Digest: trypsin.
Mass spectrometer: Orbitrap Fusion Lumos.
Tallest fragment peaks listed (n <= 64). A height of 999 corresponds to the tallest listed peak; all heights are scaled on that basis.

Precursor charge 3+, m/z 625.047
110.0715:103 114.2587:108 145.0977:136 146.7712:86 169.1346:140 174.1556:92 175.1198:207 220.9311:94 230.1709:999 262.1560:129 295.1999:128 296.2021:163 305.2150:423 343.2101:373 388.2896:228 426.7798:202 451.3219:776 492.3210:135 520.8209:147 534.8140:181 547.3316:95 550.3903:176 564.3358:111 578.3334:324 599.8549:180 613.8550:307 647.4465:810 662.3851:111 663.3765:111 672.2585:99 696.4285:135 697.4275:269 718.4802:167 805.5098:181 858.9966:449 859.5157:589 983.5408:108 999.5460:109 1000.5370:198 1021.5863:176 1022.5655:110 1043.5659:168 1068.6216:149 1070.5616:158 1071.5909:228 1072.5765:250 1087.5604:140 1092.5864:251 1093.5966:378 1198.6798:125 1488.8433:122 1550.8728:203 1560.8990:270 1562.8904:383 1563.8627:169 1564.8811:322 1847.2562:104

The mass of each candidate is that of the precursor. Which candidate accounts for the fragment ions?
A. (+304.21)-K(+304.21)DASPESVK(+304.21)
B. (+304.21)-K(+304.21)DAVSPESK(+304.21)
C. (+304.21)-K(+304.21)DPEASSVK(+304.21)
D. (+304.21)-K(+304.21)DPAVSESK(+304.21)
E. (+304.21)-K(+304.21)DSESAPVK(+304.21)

Select E ((+304.21)-K(+304.21)DSESAPVK(+304.21)).

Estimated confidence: 99%
Peak assignments: 451.3219 y1 +K(+304.21); 550.3903 y2 +V; 647.4465 y3 +P; 718.4802 y4 +A; 805.5098 y5 +S; 1021.5863 y7 +SE; 426.7798 b2++ +(+304.21)-K(+304.21)D; 1068.6216 b4 +SE; 534.8140 b4++; 578.3334 b5++ +S; 613.8550 b6++ +A; 662.3851 b7++ +P; 305.2150 cleaved tag